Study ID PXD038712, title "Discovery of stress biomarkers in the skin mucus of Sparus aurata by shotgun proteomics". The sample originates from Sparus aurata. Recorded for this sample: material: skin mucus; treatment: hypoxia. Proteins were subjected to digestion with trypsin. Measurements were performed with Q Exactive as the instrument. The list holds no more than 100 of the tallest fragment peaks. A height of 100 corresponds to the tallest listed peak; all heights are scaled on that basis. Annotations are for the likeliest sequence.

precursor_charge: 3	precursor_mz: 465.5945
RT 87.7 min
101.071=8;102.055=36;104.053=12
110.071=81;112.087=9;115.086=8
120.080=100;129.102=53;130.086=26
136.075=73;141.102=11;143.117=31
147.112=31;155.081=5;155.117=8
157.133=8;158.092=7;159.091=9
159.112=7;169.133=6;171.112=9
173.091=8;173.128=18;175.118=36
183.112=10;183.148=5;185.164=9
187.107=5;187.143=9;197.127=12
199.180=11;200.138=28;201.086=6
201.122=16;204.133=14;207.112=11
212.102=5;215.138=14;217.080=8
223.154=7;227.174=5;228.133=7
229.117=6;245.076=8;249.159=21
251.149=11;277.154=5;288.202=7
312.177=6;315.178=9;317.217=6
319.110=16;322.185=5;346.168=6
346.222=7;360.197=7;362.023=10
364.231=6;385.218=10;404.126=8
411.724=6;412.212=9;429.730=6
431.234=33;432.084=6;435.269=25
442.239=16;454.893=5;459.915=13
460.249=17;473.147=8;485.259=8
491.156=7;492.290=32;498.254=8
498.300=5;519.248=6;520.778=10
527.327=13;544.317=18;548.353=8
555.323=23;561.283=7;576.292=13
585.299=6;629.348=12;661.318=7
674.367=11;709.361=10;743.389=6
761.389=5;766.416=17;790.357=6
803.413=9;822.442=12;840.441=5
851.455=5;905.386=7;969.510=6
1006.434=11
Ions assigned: 175.118 = y(1) +R, 322.185 = y(2) +F, 435.269 = y(3) +I, 492.290 = y(4) +G, 629.348 = y(5) +H, 315.178 = y(5)^2, 743.389 = y(6) +N, 840.441 = y(7) +P, 385.218 = b(3) +RLD, 442.239 = b(4) +G, 555.323 = b(5) +L, 766.416 = b(7) +PN, 158.092 = y(1)-NH3, 412.212 = y(7)-NH3^2, 527.327 = a(5), 459.915 = parent-NH3^3, 110.071 = imm H, 112.087 = imm R-NH3, 120.080 = imm F, 460.249 = parent-NH3^3+i
What it could be:
1. RLDGLPNHGIFR	high
Modifications: none
Molecular formula: C62H99N21O16
Calculated mass: 1393.7579 Da
Precursor mass error: +2.7 ppm
Matched intensity: 32%
Cleavages seen: 9 of 11
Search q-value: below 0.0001
Protein match: Nucleoporin 88 (NUP88, A0A671XLS3)
Measured neutral mass: 1393.762 Da
Residues the ladder does not order: R1-D3